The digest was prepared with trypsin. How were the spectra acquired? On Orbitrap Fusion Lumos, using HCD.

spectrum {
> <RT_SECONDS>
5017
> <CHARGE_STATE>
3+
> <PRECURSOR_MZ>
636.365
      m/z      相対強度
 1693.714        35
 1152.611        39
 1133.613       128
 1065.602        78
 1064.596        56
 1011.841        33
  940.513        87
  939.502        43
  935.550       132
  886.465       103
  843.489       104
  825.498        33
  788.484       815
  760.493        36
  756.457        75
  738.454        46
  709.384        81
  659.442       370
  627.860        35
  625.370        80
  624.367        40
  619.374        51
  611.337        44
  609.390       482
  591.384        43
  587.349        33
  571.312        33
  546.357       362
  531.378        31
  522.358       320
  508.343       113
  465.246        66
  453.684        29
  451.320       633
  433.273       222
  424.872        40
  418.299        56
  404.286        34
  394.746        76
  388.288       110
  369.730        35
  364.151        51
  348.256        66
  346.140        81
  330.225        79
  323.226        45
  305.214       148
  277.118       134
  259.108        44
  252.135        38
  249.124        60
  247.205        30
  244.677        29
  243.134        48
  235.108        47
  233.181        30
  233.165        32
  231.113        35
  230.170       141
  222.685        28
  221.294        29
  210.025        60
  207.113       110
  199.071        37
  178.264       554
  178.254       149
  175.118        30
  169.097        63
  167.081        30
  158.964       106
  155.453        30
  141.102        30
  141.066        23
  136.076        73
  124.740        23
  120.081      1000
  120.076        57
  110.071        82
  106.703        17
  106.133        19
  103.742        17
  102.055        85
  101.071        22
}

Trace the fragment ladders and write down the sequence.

Given a precursor m/z of 636.365 and a charge of 3+, the neutral mass equals 1906.073 Da.

y ions: C-terminus first, starting mass water plus a proton (19.018):
y1 451.320: +432.302 = K(+304.21)
y2 522.358: +71.038 = A
y3 609.390: +87.032 = S
y4 756.457: +147.067 = F
y5 843.489: +87.032 = S
Last y -> MH+ (whole peptide): 1063.59 = an unassigned stretch

b fragments, read from the N-terminus, starting with one proton (1.007):
b1 433.273: +432.266 = Q with the terminal +304.21
b2 546.357: +113.084 = L/I
b3 659.442: +113.085 = L/I
b4 788.484: +129.042 = E
b5 935.550: +147.066 = F
b6 1064.596: +129.046 = E

The matching peptide is [TMTpro]-QLLEFESFSAK[TMTpro]; 1906.070 Da is its calculated mass. Note that the steps do not separate L from I.

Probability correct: 99%
Annotated peaks: y1 at 451.320, y2 at 522.358, y3 at 609.390, y4 at 756.457, y5 at 843.489, b1 at 433.273, b2 at 546.357, b3 at 659.442, b4 at 788.484, b5 at 935.550, b6 at 1064.596, y3-H2O at 591.384, y4-H2O at 738.454, y4-H2O++ at 369.730, b7-H2O at 1133.613, a4 at 760.493, internal SF-CO at 207.113, internal SF at 235.108, internal LE at 243.134, internal EF-CO at 249.124, internal EF-H2O at 259.108, internal EF at 277.118, internal FES-H2O at 346.140, internal FES at 364.151, imm(Q) at 101.071, imm(E) at 102.055, imm(F) at 120.081, cleaved tag at 305.214